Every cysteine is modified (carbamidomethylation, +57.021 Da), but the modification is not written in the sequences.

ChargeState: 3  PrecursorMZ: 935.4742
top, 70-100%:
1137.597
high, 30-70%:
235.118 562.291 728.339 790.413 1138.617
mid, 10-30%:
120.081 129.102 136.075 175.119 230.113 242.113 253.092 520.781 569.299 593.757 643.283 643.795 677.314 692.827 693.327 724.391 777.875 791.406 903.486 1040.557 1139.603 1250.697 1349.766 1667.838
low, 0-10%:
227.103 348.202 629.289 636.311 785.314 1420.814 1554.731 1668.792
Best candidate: KTCEEHQLCVVAVLPHILDTGATGR - 0.99
Mods: only the fixed ones | Molecular formula: C119H198N36O38S2 | Precursor error: -3.6 ppm | Matched intensity: 70% | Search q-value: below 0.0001 | Source protein: Protein disulfide-isomerase A6 (Pdia6, Q63081) | Species: Rattus norvegicus | Precursor neutral mass: 2803.401 Da | Order not fixed by the main ion series: K1-H6, Q7-C9, T20-G24
Explained peaks: y1 175.119; internal TGA 230.113; internal PH 235.118; internal LPH 348.202; y10 2+ 520.781; y6 562.291; y11 2+ 569.299; b9 2+ 593.757; b10 2+ 643.283; y7 677.314; b11 2+ 692.827; b11 2+ isotope 693.327; b12 2+ 728.339; b13 2+ 777.875; b6 785.314; y8 790.413; y9 903.486; y10 1040.557; y11 1137.597; y12 1250.697; y13 1349.766; y14 1420.814; b13 1554.731; b14 1667.838

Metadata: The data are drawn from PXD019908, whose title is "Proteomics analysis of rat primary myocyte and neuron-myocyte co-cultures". Source organism: Rattus norvegicus. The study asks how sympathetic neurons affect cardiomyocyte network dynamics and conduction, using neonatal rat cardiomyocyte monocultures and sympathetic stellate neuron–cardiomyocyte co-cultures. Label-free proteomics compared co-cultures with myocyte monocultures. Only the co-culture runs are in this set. Digestion of the proteins employed trypsin. Analysis was carried out on Q Exactive.